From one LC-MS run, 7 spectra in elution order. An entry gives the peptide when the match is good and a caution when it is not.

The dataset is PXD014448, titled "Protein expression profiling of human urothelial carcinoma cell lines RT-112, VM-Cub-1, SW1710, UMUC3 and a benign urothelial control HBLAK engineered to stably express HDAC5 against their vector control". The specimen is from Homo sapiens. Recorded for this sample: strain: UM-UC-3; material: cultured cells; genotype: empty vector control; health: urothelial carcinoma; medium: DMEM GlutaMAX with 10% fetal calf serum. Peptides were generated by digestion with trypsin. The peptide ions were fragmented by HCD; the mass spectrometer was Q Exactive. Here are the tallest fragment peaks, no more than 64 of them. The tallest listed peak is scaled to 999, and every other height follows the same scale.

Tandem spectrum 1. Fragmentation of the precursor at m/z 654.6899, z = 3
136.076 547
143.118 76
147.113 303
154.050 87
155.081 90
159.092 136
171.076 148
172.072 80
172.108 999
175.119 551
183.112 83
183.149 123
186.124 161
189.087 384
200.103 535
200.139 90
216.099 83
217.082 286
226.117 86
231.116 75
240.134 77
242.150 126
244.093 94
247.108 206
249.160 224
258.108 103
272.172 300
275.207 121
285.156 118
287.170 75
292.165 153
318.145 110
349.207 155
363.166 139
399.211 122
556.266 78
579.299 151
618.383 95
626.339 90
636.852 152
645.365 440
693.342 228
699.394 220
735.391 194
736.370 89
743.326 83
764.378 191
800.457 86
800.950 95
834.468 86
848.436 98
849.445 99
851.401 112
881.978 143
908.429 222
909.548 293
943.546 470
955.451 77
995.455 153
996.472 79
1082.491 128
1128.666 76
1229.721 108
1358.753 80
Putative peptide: (+57.02)-AAYLQETGKPLDETLKK
Chance of being right: 0.60
Assignments: imm Y 136.076 | y1 147.113 | a2 172.108 | b2 200.103 | y2 275.207 | int TGK 287.170 | b3 363.166 | y5 618.383 | y13-NH3 2+ 735.391 | y14 2+ 800.457 | y15 2+ 881.978 | y8 943.546 | y10 1128.666 | y11 1229.721 | y12 1358.753

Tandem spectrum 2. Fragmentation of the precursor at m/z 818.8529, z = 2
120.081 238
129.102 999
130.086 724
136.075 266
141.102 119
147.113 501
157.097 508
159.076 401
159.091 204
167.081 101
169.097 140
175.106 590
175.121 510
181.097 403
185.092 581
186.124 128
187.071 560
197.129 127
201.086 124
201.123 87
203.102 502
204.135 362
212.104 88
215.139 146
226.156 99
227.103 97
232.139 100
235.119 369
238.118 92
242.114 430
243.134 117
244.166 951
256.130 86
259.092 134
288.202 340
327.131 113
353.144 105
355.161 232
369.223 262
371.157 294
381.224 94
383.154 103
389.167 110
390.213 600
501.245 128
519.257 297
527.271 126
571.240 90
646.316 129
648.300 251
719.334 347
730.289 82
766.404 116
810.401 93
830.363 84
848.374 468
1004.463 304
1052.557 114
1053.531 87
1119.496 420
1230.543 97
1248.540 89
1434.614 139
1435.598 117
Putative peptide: TTGEEN(+0.98)GVEAEEWGK
Chance of being right: 0.99
PTMs: deamidation on N6; Formula: C68H101N17O30; Precursor mass error: +0.7 ppm
Assignments: y1-H2O 129.102 | y1-NH3 130.086 | y1 147.113 | int GV 157.097 | int TG 159.076 | imm W 159.091 | a2 175.106 | b2-H2O 185.092 | y2-H2O 186.124 | int GE 187.071 | int EA 201.086 | b2 203.102 | y2 204.135 | b3-H2O 242.114 | int EE 259.092 | b4-H2O 371.157 | b4 389.167 | y3 390.213 | y4-H2O 501.245 | y4 519.257 | y5 648.300 | y6 719.334 | y7-H2O 830.363 | y7 848.374 | y9 1004.463 | y10 1119.496 | y11-H2O 1230.543 | y11 1248.540 | y13 1434.614

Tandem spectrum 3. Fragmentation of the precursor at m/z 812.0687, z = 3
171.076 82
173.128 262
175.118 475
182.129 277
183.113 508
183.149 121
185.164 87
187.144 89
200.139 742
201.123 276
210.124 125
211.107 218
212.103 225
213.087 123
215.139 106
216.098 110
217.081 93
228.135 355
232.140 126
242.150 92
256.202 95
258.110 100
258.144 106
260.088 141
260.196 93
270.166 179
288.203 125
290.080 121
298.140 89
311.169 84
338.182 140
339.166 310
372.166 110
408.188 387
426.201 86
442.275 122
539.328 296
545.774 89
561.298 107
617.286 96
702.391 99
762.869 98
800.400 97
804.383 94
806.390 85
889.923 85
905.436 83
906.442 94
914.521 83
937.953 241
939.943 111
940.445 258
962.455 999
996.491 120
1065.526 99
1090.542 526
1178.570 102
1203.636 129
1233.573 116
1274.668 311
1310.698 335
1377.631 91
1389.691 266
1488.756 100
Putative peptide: QVQSLTC(+57.02)EVDALKGTNESLE(+57.02)R
Chance of being right: 0.70
Assignments: int SL-CO 173.128 | y1 175.118 | int SL-H2O 183.113 | int LT-CO 187.144 | a2 200.139 | int SL 201.123 | b2-H2O 210.124 | b2-NH3 211.107 | int LT 215.139 | int QS 216.098 | int ES 217.081 | b2 228.135 | int C(+57.02)E 290.080 | b3-H2O 338.182 | b3-NH3 339.166 | b4-NH3 426.201 | y9 2+ 545.774 | y4 561.298 | y14-H2O 2+ 800.400 | y6 804.383 | p-NH3 3+ 806.390 | y7 905.436 | y7 isotope 906.442 | y16 2+ 939.943 | y8 962.455 | y17 2+ 996.491 | y9 1090.542 | y10 1203.636 | y11 1274.668 | y12 1389.691 | y13 1488.756

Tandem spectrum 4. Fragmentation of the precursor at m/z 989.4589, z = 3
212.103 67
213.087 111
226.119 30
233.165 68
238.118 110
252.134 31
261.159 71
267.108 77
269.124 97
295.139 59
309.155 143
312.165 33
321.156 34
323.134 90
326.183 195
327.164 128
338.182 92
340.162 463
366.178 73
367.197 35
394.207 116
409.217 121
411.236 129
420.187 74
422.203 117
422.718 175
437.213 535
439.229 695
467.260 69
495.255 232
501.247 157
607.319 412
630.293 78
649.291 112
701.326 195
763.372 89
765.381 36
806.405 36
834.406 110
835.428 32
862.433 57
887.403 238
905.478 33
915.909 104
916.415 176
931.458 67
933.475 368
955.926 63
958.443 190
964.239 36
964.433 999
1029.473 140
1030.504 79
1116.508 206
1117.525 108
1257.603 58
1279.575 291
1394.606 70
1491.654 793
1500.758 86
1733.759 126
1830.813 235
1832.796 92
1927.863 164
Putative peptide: KQSHAAS(-18.01)AAPQASSPPDYTMAWAEYYR
Chance of being right: 0.10
Not ruled out: KQSHAASAAPQASSPPD(-18.01)YTMAWAEYYR [0.05]; KQS(-18.01)HAASAAPQASSPPDYTMAWAEYYR [0.05]
Assignments for the leading candidate: b6 2+ 312.165 | y2-NH3 321.156 | b3-H2O 326.183 | b3-NH3 327.164 | y2 338.182 | y3 501.247 | y4 630.293 | y5 701.326 | b8 763.372 | b9 834.406 | y6 887.403 | b10 931.458 | y7 958.443

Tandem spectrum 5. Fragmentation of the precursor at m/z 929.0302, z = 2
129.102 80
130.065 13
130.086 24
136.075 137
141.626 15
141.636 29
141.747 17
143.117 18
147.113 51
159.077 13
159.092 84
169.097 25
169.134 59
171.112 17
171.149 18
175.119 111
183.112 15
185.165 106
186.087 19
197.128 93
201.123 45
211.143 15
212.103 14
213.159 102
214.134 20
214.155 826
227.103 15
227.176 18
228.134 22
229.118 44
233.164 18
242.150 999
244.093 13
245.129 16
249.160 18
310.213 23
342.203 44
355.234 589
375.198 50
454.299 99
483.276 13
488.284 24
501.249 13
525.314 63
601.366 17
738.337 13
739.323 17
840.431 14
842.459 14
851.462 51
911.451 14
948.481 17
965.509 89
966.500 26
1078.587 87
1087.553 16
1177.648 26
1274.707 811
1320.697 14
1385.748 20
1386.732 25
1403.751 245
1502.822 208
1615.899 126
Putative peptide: (+57.02)-ALLVEPVINSYLLAER
Chance of being right: 0.70
Assignments: imm Y 136.075 | int PV-CO 169.134 | y1 175.119 | int LV-CO 185.165 | int PV 197.128 | int VE-CO 201.123 | int LV 213.159 | a2 214.155 | int EP 227.103 | int LL 227.176 | int IN 228.134 | int VE 229.118 | b2 242.150 | int PVI 310.213 | int LVE 342.203 | b3 355.234 | y3 375.198 | b4 454.299 | y4 488.284 | y5 601.366 | y7 851.462 | y8-NH3 948.481 | y8 965.509 | y9 1078.587 | y10 1177.648 | y11 1274.707 | y12-H2O 1385.748 | y12-NH3 1386.732 | y12 1403.751 | y13 1502.822 | y14 1615.899

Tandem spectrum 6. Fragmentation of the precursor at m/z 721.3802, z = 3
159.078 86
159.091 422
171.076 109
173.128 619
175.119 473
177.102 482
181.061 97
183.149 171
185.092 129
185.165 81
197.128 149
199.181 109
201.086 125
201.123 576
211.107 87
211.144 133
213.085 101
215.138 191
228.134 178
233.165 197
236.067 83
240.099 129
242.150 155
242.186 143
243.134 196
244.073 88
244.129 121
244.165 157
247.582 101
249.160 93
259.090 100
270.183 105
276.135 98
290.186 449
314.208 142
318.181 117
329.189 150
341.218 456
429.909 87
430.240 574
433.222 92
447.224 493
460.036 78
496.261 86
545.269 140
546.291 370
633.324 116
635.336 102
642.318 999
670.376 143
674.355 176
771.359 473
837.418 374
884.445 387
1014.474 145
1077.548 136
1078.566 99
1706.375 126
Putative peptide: (+57.02)-FLEVQYLTGGLIEPDTPGR
Chance of being right: 0.75
Assignments: int TG 159.078 | y1 175.119 | a1 177.102 | int PD-CO 185.092 | int LT-H2O 197.128 | int PD 213.085 | int LT 215.138 | int VQ 228.134 | int LE 243.134 | a2 290.186 | b2 318.181 | y3 329.189 | int GGLI 341.218 | y4 430.240 | b3 447.224 | y5 545.269 | b4 546.291 | y6 642.318 | b5 674.355 | y7 771.359 | b6 837.418 | y8 884.445

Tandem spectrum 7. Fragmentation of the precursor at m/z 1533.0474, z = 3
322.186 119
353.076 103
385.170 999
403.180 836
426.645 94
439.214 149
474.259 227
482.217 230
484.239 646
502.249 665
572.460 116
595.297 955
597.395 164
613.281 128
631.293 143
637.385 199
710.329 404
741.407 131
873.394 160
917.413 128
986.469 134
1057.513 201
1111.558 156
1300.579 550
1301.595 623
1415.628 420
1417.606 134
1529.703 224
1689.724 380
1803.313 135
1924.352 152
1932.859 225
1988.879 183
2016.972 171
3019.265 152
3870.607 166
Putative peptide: NPIPFPETFDGDTDRLPEFIVQTSSYMFVDENTFSNDALK
Chance of being right: 0.50
Assignments: no assignments